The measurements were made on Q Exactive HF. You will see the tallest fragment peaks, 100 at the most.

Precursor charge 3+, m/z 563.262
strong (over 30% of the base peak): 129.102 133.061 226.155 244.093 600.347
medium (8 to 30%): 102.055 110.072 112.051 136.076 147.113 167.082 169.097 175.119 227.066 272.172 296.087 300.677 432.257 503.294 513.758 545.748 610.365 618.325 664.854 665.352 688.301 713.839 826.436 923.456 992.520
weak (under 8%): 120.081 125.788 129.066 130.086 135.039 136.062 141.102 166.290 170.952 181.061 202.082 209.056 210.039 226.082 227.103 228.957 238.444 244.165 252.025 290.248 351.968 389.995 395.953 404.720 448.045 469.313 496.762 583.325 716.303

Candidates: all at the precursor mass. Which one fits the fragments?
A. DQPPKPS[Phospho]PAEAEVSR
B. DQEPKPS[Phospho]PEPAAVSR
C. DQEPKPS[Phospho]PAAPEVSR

Answer: B (DQEPKPS[Phospho]PEPAAVSR). Matches among the b and y ions: 3 for A, 8 for B and 5 for C.

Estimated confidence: 99%
Fragment matches: {"E immonium": 102.06, "internal-PA-28": 141.10, "internal-PA": 169.10, "y1": 175.12, "b2-18": 226.08, "internal-PK": 226.16, "b2-17": 227.07, "internal-EP": 227.10, "b2": 244.09, "y6^2": 300.68, "y8-18^2": 404.72, "y4": 432.26, "y10-98^2": 496.76, "y5": 503.29, "y10^2": 545.75, "y6-17": 583.33, "y6": 600.35, "internal-PKPS[Phospho]PE": 716.30, "y8": 826.44, "y10-98": 992.52}